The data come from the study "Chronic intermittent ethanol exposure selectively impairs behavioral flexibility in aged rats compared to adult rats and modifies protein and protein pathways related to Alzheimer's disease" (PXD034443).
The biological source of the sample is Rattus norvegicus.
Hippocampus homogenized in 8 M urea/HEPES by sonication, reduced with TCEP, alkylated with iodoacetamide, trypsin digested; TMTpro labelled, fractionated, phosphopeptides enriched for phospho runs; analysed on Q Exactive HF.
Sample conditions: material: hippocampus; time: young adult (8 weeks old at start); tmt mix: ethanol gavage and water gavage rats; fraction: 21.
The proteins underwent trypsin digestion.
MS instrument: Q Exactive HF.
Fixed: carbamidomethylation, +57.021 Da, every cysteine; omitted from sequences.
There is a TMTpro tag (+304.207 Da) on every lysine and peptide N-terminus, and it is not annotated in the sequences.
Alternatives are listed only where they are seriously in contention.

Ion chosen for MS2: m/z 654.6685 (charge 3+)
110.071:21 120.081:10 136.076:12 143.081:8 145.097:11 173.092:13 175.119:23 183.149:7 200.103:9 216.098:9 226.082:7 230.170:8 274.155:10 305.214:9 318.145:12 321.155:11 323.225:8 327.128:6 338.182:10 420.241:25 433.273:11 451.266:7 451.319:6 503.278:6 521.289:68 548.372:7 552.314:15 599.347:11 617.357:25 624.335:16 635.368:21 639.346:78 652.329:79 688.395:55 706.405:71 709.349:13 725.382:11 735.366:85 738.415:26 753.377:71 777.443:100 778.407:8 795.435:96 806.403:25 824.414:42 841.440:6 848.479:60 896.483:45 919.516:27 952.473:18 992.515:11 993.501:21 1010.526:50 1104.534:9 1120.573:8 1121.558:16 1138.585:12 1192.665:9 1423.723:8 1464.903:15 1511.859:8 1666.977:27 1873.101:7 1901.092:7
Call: DTMTAQNTGVSTLYR (confident)
Monoisotopic mass: 1960.9849 Da
Intensity explained: 61%
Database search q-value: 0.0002
Neutral mass: 1960.984 Da
Residues whose order the peaks leave open: none
Ions assigned:
136.076,Y immonium
145.097,TA-CO internal
173.092,TA internal
175.119,y1+
200.103,AQ internal
216.098,NT internal
305.214,tag ion
321.155,y2-NH3+
338.182,y2+
420.241,b1+
451.266,y3+
503.278,b2-H2O+
521.289,b2+
552.314,y4+
624.335,a3+
639.346,y5+
652.329,b3+
725.382,a4+
735.366,b4-H2O+
738.415,y6+
753.377,b4+
778.407,y7-NH3+
795.435,y7+
806.403,b5-H2O+
824.414,b5+
896.483,y8+
952.473,b6+
992.515,y9-H2O+
993.501,y9-NH3+
1010.526,y9+
1120.573,y10-H2O+
1121.558,y10-NH3+
1138.585,y10+